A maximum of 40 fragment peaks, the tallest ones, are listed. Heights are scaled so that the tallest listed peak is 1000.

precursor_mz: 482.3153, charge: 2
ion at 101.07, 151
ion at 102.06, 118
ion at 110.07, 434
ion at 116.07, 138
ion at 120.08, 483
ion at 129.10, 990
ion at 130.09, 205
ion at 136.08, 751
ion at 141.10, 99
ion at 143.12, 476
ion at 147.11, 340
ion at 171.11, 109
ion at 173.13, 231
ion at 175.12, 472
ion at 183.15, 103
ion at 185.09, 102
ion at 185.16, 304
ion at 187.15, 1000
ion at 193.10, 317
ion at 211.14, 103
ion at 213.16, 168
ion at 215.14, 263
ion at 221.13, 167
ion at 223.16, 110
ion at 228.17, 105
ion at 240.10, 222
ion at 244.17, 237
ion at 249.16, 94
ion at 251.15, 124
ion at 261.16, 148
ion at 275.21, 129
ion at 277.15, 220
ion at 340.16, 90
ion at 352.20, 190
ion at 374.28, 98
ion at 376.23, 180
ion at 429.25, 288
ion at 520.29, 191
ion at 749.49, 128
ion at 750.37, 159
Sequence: TLYLVVKK [very strong]
Modifications: none | Theoretical neutral mass: 962.6165 Da | Explained intensity: 40% | Bonds covered: 4 of 7 | From protein: Large ribosomal subunit protein mL46 (mrpl17, Q7S1Z3) | Residues: 237-244 | Species: Neurospora crassa | Order taken from the database: T1-L2, Y3-V5
Assigned peaks:
- 187.15: a(2)
- 129.10: y(1)-H2O
- 136.08: immonium Y
- 147.11: y(1)
- 215.14: b(2)
- 130.09: y(1)-NH3
- 376.23: internal YLV
- 275.21: y(2)
- 749.49: y(6)
- 374.28: y(3)

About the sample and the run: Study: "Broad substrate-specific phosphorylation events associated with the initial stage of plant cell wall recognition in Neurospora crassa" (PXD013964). Species of origin: Neurospora crassa. The protease used was trypsin. Instrument of acquisition: Q Exactive.